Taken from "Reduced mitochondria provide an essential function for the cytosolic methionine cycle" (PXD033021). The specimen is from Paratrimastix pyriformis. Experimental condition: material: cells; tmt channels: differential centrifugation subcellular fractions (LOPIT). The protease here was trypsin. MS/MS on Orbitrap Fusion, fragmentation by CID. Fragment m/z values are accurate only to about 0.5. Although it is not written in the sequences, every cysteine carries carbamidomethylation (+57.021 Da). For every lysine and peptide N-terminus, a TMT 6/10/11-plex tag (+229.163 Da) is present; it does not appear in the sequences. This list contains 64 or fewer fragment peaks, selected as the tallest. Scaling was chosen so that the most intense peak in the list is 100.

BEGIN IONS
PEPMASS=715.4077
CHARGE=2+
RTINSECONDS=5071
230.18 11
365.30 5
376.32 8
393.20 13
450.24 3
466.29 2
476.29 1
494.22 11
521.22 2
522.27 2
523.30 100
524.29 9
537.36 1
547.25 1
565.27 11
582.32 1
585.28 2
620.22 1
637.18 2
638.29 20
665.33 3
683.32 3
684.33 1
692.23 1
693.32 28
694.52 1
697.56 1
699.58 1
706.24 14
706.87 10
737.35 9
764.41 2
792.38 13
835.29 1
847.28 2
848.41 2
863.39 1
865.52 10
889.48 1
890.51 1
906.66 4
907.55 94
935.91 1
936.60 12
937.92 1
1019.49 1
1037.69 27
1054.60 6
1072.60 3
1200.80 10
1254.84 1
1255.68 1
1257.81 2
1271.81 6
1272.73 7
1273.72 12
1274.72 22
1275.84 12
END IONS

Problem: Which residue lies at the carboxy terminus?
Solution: Residue: lysine (K).

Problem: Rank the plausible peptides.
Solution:
- YTAQVDFK: 99%

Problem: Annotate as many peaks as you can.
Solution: a1 365.30 | y1 376.32 | b1 393.20 | a2 466.29 | b2 494.22 | y2 523.30 | y2 13C 524.29 | b3 565.27 | y3 638.29 | a4 665.33 | b4 693.32 | precursor-H2O++ 706.24 | y4 737.35 | a5 764.41 | b5 792.38 | y5-NH3 848.41 | y5 865.52 | b6 907.55 | y6 936.60 | y7 1037.69 | b7 1054.60

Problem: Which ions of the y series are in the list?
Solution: y1, y2, y3, y4, y5, y6 and y7.

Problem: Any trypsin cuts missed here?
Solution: The peptide contains none.

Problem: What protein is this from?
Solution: Phosphoglycerate kinase (PGK, A0SNX2), residues 267 to 274.